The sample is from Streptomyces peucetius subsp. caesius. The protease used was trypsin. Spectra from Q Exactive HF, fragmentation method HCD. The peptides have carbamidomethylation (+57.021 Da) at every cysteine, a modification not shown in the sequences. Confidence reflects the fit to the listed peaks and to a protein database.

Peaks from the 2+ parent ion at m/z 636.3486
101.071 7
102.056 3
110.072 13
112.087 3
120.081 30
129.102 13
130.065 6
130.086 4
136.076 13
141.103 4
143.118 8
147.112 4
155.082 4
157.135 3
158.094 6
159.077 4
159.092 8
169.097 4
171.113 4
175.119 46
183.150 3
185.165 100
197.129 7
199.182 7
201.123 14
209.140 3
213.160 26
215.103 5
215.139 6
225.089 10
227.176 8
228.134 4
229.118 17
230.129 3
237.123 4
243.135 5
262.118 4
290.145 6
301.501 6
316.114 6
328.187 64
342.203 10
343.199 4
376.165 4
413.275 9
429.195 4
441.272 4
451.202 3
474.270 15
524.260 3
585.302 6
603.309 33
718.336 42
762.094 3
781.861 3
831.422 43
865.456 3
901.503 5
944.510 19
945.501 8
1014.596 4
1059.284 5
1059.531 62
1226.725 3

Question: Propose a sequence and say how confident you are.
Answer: LVDLLDEAIDR
Assignment confidence: very strong
Alternative assignments: -

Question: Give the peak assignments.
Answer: immonium E at 102.056 | immonium R-17 at 112.087 | y1-17 at 158.094 | y1 at 175.119 | a2 at 185.165 | internal LL-28 at 199.182 | internal DL-28 at 201.123 | b2 at 213.160 | internal VD at 215.103 | internal LL at 227.176 | internal DL at 229.118 | y2 at 290.145 | internal DEA at 316.114 | b3 at 328.187 | internal DLL at 342.203 | a4 at 413.275 | internal LDEA at 429.195 | b4 at 441.272 | y4 at 474.270 | y5-18 at 585.302 | y5 at 603.309 | y6 at 718.336 | y7 at 831.422 | y8 at 944.510 | y9 at 1059.531

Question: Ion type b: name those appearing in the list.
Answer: b2, b3 and b4.